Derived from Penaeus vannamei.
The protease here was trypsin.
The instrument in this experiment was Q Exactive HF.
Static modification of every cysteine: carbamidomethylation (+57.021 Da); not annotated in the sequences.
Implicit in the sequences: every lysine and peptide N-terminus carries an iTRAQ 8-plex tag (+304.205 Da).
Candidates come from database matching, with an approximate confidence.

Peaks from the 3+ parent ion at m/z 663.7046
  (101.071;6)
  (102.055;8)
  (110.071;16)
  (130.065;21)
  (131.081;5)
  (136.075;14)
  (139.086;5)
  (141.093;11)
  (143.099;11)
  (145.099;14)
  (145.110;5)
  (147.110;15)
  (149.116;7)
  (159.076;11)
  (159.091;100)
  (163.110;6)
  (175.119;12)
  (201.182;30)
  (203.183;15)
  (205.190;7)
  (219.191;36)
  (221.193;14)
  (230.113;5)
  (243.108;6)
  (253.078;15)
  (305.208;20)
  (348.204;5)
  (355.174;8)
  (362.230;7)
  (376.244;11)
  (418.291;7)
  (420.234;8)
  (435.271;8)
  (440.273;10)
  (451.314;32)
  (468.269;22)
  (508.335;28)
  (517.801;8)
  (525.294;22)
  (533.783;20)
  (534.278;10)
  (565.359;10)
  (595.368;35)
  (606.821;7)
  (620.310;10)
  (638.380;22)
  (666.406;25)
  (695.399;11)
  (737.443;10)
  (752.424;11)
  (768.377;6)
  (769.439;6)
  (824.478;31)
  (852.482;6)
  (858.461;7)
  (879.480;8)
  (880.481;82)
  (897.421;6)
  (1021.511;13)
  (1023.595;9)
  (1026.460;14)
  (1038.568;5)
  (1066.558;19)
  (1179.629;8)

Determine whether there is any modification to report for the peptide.
Modifications to report: none.

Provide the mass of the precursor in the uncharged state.
1988.092 Da, i.e. (m/z − 1.00728) × 3.

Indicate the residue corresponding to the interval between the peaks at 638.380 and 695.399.
For a gap of 57.019, the match is glycine (G), with residue mass 57.021.

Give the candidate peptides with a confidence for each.
GYIGGQWVSAASGK, 0.99

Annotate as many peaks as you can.
101.071 → imm Q
131.081 → SA-CO internal
136.075 → imm Y
159.076 → SA internal
159.091 → imm W
230.113 → SAA internal
243.108 → GGQ internal
362.230 → b1
451.314 → y1
508.335 → y2
525.294 → b2
595.368 → y3
638.380 → b3
666.406 → y4
695.399 → b4
737.443 → y5
752.424 → b5
824.478 → y6
852.482 → a6
880.481 → b6
1038.568 → a7
1066.558 → b7

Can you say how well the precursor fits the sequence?
Error -1.1 ppm vs. calculated m/z 663.7053.

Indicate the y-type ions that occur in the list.
y1, y2, y3, y4, y5 and y6.

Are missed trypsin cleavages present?
There are none.